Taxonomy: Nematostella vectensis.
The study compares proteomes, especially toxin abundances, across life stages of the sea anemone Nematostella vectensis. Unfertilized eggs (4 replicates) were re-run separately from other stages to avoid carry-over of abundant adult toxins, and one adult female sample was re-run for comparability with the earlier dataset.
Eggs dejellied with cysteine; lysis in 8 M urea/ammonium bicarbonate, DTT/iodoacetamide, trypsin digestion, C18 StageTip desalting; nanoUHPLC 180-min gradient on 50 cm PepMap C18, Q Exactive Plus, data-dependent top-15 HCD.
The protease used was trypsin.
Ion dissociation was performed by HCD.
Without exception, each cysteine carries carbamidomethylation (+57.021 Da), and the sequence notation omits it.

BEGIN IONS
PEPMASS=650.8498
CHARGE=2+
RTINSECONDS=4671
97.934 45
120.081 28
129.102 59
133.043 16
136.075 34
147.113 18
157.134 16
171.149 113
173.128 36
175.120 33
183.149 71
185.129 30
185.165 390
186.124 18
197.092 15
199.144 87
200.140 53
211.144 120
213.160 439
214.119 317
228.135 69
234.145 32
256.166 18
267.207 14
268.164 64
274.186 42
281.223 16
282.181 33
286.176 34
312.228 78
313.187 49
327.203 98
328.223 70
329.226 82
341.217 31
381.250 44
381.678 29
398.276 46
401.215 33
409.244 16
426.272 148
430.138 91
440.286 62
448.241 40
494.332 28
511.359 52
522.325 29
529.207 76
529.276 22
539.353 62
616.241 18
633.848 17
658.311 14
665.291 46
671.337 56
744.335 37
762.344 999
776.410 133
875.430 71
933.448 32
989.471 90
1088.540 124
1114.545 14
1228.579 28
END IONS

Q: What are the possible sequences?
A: LVVNIPGCDVSK (prob. 99%)

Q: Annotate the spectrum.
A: 129.10 is y1-H2O; 133.04 is immonium C(cam); 147.11 is y1; 171.15 is int. VV-CO; 183.15 is int. IP-CO; 185.17 is a2; 186.12 is int. VN-CO; 199.14 is int. VV; 200.14 is int. NI-CO; 211.14 is int. IP; 213.16 is b2; 214.12 is int. VN; 228.14 is int. NI; 234.15 is y2; 268.16 is int. IPG; 312.23 is b3; 313.19 is int. VVN; 327.20 is int. VNI; 381.68 is y7++; 398.28 is a4; 409.24 is b4-NH3; 426.27 is b4; 430.14 is int. PGCD; 448.24 is y4; 511.36 is a5; 522.33 is b5-NH3; 529.21 is int. PGCDV; 539.35 is b5; 616.24 is int. PGCDVS; 665.29 is y6; 744.34 is y7-H2O; 762.34 is y7; 875.43 is y8; 989.47 is y9; 1088.54 is y10

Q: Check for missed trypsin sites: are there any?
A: Missed cleavages: none.

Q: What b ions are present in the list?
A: b2, b3, b4 and b5.

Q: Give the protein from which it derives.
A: Phosphatidylethanolamine-binding protein 1 (NEMVEDRAFT_v1g127212, A7SQ87), residues 42 to 53.

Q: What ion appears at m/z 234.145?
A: m/z 234.145 is due to y2, that is, the last 2 residues (SK), charge 1+.